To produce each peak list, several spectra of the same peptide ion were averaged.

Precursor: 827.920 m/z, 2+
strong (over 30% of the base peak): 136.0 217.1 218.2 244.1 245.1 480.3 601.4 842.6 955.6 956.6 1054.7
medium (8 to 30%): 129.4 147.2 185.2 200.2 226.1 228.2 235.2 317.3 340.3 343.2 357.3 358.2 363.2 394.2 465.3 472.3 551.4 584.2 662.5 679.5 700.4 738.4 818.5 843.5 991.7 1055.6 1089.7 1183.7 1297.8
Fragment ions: imm. Y at 136.0, y(1) at 147.2, y(2)-H2O at 200.2, a(2) at 217.1, b(2) at 245.1, y(3) at 317.3, b(3)-H2O at 340.3, b(3) at 358.2, b(4) at 472.3, y(4) at 480.3, y(5) at 551.4, b(5)-NH3 at 584.2, b(5) at 601.4, y(6)-NH3 at 662.5, y(6) at 679.5, b(6) at 700.4, y(7) at 842.6, y(7) isotope at 843.5, y(8) at 955.6, y(8) isotope at 956.6, y(9) at 1054.7, y(9) isotope at 1055.6, y(10) at 1183.7, y(11) at 1297.8
Sequence: DELNEVLYQAYVAK
P(correct): 99%
Chemical formula: C75H115N17O25 | Theoretical neutral mass: 1653.8250 Da | Share of listed intensity explained: 73% | Backbone bonds with an ion: 11 of 13 | Residues whose order the peaks leave open: D1-E2, V12-A13

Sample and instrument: Sampled organism(s): Zea mays. How were the ions fragmented? By HCD. Fragment masses are of low resolution, good to about 0.5 m/z.